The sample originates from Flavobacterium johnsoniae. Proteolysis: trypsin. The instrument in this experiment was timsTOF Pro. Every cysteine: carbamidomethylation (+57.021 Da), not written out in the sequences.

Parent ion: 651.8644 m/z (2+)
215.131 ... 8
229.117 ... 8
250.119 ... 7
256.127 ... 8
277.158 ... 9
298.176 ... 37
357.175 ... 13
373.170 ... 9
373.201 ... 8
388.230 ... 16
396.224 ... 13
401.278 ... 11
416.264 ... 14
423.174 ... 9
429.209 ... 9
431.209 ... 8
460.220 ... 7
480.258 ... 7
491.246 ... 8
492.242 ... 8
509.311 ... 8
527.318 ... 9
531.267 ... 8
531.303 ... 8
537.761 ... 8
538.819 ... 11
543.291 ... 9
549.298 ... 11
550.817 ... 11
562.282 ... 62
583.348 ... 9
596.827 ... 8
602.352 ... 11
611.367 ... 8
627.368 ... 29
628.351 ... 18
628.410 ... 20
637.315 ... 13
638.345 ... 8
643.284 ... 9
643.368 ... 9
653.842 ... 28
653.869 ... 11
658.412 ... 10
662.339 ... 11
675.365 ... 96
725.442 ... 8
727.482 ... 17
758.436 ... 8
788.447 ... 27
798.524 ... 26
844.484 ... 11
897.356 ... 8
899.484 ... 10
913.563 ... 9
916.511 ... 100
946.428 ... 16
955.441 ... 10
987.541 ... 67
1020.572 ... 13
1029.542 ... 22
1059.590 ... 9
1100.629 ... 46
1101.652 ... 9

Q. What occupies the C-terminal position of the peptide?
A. K, that is, lysine.

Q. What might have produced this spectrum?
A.
#1 TTLAQIIAQESK (confidence 0.99)

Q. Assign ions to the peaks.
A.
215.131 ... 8 unknown
229.117 ... 8 unknown
250.119 ... 7 unknown
256.127 ... 8 unknown
277.158 ... 9 unknown
298.176 ... 37 b3-H2O
357.175 ... 13 unknown
373.170 ... 9 unknown
373.201 ... 8 unknown
388.230 ... 16 unknown
396.224 ... 13 unknown
401.278 ... 11 unknown
416.264 ... 14 unknown
423.174 ... 9 unknown
429.209 ... 9 unknown
431.209 ... 8 unknown
460.220 ... 7 unknown
480.258 ... 7 unknown
491.246 ... 8 y4
492.242 ... 8 unknown
509.311 ... 8 unknown
527.318 ... 9 unknown
531.267 ... 8 unknown
531.303 ... 8 unknown
537.761 ... 8 unknown
538.819 ... 11 unknown
543.291 ... 9 unknown
549.298 ... 11 unknown
550.817 ... 11 y10++
562.282 ... 62 y5
583.348 ... 9 unknown
596.827 ... 8 unknown
602.352 ... 11 unknown
611.367 ... 8 unknown
627.368 ... 29 unknown
628.351 ... 18 unknown
628.410 ... 20 unknown
637.315 ... 13 unknown
638.345 ... 8 unknown
643.284 ... 9 unknown
643.368 ... 9 unknown
653.842 ... 28 unknown
653.869 ... 11 unknown
658.412 ... 10 unknown
662.339 ... 11 unknown
675.365 ... 96 y6
725.442 ... 8 unknown
727.482 ... 17 unknown
758.436 ... 8 unknown
788.447 ... 27 y7
798.524 ... 26 unknown
844.484 ... 11 unknown
897.356 ... 8 unknown
899.484 ... 10 y8-NH3
913.563 ... 9 unknown
916.511 ... 100 y8
946.428 ... 16 unknown
955.441 ... 10 unknown
987.541 ... 67 y9
1020.572 ... 13 unknown
1029.542 ... 22 unknown
1059.590 ... 9 unknown
1100.629 ... 46 y10
1101.652 ... 9 unknown

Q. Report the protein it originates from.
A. Replication-associated recombination protein A (SAMN05444388_103400, A0A1M5LAJ1), residues 53 to 64; number of other genes with the same peptide: 1.

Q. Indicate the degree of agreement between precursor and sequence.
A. The expected m/z is 651.8668, making the error -3.7 ppm.